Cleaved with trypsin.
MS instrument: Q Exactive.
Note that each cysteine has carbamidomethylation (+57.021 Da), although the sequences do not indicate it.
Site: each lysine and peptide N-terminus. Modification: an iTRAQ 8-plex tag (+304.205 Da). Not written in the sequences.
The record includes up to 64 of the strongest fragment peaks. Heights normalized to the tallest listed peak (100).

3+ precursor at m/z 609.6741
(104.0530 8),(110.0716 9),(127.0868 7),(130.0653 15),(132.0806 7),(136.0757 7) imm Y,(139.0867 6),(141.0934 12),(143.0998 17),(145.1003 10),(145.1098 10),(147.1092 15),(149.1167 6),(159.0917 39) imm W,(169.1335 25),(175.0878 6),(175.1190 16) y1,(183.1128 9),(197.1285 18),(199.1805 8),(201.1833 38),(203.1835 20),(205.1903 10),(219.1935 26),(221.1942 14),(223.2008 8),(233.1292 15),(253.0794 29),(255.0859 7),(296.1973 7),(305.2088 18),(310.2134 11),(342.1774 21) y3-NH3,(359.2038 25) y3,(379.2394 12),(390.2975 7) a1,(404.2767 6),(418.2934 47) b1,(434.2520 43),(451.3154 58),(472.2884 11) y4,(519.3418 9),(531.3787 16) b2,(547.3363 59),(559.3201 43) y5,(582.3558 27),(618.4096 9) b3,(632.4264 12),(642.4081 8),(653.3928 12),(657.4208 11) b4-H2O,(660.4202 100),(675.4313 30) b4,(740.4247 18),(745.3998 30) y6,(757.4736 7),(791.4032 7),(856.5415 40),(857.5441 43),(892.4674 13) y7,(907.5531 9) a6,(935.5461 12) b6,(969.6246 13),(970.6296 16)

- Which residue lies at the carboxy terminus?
  R, that is, arginine.

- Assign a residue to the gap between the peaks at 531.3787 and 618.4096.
  The residue matching the gap of 87.0309 is serine (S), residue mass 87.0320.

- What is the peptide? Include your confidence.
  LLSGPYFWSLPSR
ID confidence: 99%

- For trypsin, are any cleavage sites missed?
  No missed sites.

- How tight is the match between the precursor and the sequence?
  The deviation from the calculated m/z of 609.6751 is -1.6 ppm.

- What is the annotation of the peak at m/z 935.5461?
  The ion b6 accounts for m/z 935.5461: the first 6 residues (LLSGPY), charge 1+.

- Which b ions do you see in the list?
  b1, b2, b3, b4 and b6.